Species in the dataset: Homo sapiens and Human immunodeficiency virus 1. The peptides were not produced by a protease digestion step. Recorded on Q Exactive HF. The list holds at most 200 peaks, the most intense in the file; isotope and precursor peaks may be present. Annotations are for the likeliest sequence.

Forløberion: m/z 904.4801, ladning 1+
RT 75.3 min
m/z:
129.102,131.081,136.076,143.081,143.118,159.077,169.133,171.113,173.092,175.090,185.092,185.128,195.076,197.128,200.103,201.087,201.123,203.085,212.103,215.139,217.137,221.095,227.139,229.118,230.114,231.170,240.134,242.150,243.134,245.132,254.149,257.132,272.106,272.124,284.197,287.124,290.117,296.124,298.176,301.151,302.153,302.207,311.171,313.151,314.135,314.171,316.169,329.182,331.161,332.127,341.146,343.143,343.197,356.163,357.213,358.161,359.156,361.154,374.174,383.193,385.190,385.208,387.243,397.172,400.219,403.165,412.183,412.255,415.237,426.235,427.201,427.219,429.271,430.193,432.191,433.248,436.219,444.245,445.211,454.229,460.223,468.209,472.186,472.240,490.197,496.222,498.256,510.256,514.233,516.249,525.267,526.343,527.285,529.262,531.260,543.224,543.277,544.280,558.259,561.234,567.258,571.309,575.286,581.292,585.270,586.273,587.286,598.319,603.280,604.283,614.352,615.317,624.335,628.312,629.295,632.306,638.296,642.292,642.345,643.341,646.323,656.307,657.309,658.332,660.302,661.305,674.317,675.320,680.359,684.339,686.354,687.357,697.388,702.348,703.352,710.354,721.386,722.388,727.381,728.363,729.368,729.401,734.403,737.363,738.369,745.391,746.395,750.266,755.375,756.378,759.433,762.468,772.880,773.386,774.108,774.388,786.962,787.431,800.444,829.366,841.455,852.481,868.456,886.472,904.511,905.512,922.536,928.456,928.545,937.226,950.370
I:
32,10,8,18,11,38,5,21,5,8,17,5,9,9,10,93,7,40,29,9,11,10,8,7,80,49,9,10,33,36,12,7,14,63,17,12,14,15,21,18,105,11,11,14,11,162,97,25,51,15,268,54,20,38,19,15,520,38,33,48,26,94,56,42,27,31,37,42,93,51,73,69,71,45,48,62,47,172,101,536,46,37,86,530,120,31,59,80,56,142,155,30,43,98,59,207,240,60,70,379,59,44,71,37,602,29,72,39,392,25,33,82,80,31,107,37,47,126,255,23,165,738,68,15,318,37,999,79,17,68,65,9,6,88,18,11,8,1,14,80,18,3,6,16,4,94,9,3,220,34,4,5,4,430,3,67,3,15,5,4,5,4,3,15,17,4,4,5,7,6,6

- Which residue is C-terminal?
  Leucine or isoleucine, symbol L/I.

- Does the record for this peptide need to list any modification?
  None.

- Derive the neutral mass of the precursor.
  With 1.00728 as the proton mass, (m/z − 1.00728) × 1 = 903.473 Da.

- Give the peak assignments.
  y(2): 231.170
y(3): 302.207
y(4): 433.248
b(2): 159.077
b(3): 230.114
b(4): 359.156
b(5): 472.240
b(6): 603.280
b(7): 674.317
b(8): 773.386
y(3)-H2O: 284.197
y(4)-H2O: 415.237
b(4)-H2O: 341.146
b(5)-H2O: 454.229
b(6)-H2O: 585.270
b(7)-H2O: 656.307
b(8)-H2O: 755.375
a(2): 131.081
a(4): 331.161
a(5): 444.245
a(6): 575.286
a(7): 646.323
a(8): 745.391
precursor-H2O: 886.472
internal AA: 143.081
internal AV-CO: 143.118
internal AV: 171.113
internal AE-CO: 173.092
internal MA-CO: 175.090
internal AE: 201.087
internal MA: 203.085
internal EI-CO: 215.139
internal IM-CO: 217.137
internal EI: 243.134
internal IM: 245.132
internal AAE: 272.124
internal MAV: 302.153
internal AEI: 314.171
internal IMA: 316.169
internal EIM-H2O: 356.163
internal EIM: 374.174
internal AAEI: 385.208
internal AEIM: 445.211
b(6)-H2O iso1: 586.273
b(6) iso1: 604.283
b(7)-H2O iso1: 657.309
b(7) iso1: 675.320
a(8) iso1: 746.395
b(8)-H2O iso1: 756.378
b(8) iso1: 774.388

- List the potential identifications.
  SAAEIMAVL
Chance of being right: 0.99

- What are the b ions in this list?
  b2, b3, b4, b5, b6, b7 and b8.

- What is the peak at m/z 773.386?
  m/z 773.386 corresponds to b(8), i.e. the first 8 residues (SAAEIMAV), charge 1+.